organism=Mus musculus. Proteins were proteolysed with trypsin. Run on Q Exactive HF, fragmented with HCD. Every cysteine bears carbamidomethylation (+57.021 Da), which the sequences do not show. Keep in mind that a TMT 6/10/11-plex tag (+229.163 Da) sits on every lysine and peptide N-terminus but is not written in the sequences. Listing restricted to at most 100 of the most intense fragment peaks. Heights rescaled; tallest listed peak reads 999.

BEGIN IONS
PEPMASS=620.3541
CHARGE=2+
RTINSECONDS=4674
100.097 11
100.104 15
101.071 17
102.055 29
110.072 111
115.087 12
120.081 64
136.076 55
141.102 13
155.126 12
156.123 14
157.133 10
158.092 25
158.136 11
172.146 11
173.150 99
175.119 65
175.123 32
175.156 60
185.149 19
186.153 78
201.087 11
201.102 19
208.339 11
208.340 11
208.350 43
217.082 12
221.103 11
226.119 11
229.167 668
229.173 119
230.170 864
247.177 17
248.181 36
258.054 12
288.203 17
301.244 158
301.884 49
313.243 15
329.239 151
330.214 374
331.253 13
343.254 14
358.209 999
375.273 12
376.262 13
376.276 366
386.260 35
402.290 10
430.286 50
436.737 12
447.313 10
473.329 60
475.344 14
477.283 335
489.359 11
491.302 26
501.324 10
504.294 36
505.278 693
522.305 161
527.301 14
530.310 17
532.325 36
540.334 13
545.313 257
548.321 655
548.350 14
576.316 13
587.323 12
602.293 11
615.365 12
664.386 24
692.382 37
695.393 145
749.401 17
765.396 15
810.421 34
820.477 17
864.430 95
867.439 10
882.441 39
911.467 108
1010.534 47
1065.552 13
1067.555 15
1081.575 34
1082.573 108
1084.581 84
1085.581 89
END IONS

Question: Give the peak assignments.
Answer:
* 120.081 = imm(F)
* 230.170 = tag ion
* 301.244 = a1
* 329.239 = b1
* 376.276 = y1
* 402.290 = a2
* 430.286 = b2
* 491.302 = y2
* 527.301 = b3-H2O
* 530.310 = y3-H2O
* 545.313 = b3
* 548.321 = y3
* 664.386 = a4
* 692.382 = b4
* 695.393 = y4
* 749.401 = b5
* 810.421 = y5
* 864.430 = b6
* 911.467 = y6

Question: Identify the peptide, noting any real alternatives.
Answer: VTDFGDK, 0.99

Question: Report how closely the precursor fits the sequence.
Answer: Theoretical m/z 620.3529; mass error +1.9 ppm.

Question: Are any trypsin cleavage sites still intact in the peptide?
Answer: Count: 0.

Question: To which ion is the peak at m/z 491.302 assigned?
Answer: m/z 491.302 is labelled y2, which refers to the last 2 residues (DK), charge 1+.